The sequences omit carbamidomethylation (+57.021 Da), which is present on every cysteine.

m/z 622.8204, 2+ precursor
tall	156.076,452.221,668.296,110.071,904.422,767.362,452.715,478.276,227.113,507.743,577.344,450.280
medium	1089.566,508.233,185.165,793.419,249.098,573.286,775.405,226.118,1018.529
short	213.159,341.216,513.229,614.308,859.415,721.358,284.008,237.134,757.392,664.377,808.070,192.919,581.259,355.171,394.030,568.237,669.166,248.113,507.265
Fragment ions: 156.076 -> y1 | 452.221 -> y4 | 668.296 -> y6 | 110.071 -> H immonium | 904.422 -> y8 | 767.362 -> y7 | 452.715 -> y8^2 | 478.276 -> b4 | 227.113 -> y2 | 507.743 -> y9-18^2 | 577.344 -> b5 | 450.280 -> a4 | 1089.566 -> b10 | 508.233 -> y9-17^2 | 185.165 -> a2 | 793.419 -> b7 | 573.286 -> y10^2 | 775.405 -> b7-18 | 226.118 -> PQ internal | 1018.529 -> b9 | 213.159 -> b2 | 341.216 -> b3 | 614.308 -> parent-17^2 | 237.134 -> HV internal | 664.377 -> b6 | 355.171 -> y3
Proposed peptide: VLQHVSEPQAH
Estimated confidence: almost certain
Mods: none
Molecular formula: C54H85N17O17
Matched intensity: 88%
Bond coverage: 10 of 10
From protein: Sperm acrosome-associated protein 9 (SPACA9, Q96E40)
Location: 162-172
Neutral mass: 1243.626 Da
Residues the ladder does not order: none

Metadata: The specimen is from Homo sapiens. MS/MS fragmentation: HCD.